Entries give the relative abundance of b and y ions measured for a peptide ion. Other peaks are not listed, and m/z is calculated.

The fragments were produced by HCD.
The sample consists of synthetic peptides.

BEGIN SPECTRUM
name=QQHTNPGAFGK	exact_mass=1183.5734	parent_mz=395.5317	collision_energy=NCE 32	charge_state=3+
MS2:
	147.113;39 y1
	176.105;2 y3^2
	204.134;100 y2
	211.624;2 y4^2
	248.119;4 b4^2
	257.124;3 b2
	288.661;78 y6^2
	305.141;4 b5^2
	351.203;72 y3
	353.667;1 b6^2
	382.178;2 b7^2
	394.183;13 b3
	422.240;44 y4
	464.735;2 y9^2
	479.261;100 y5
	495.231;9 b4
	576.314;78 y6
	609.274;8 b5
	690.357;4 y7
	791.405;4 y8
	834.385;1 b8
END SPECTRUM

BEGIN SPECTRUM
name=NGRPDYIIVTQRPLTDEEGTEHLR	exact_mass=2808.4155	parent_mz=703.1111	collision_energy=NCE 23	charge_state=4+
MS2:
	175.119;24 y1
	270.630;4 b5^2
	288.203;5 y2
	328.173;8 b3
	328.180;8 y5^2
	356.690;34 y6^2
	408.704;22 b7^2
	421.212;24 y7^2
	425.262;9 y3
	465.246;33 b8^2
	485.733;22 y8^2
	514.780;20 b9^2
	554.305;13 y4
	565.304;14 b10^2
	594.631;10 y15^3
	627.654;21 y16^3
	655.352;8 y5
	665.348;25 y17^3
	707.383;26 b12^2
	712.374;41 y6
	776.889;6 y13^2
	812.452;15 b14^2
	816.400;70 b7
	828.091;7 y21^3
	840.919;22 y14^2
	841.414;42 b22^3
	841.416;42 y7
	862.976;8 b15^2
	879.109;14 b23^3
	891.442;81 y15^2
	920.489;31 b16^2
	929.484;35 b8
	940.977;100 y16^2
	970.459;6 y8
	985.010;27 b17^2
	997.519;40 y17^2
	1049.532;20 b18^2
	1078.043;9 b19^2
END SPECTRUM

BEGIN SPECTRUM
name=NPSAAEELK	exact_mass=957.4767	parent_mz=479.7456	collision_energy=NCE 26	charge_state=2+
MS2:
	147.113;13 y1
	212.103;20 b2
	260.197;36 y2
	295.163;1 y5^2
	299.135;3 b3
	330.682;1 y6^2
	370.172;2 b4
	374.198;2 y7^2
	389.239;21 y3
	422.724;100 y8^2
	441.209;2 b5
	518.282;21 y4
	570.252;1 b6
	589.319;36 y5
	660.356;33 y6
	747.388;45 y7
	844.441;7 y8
END SPECTRUM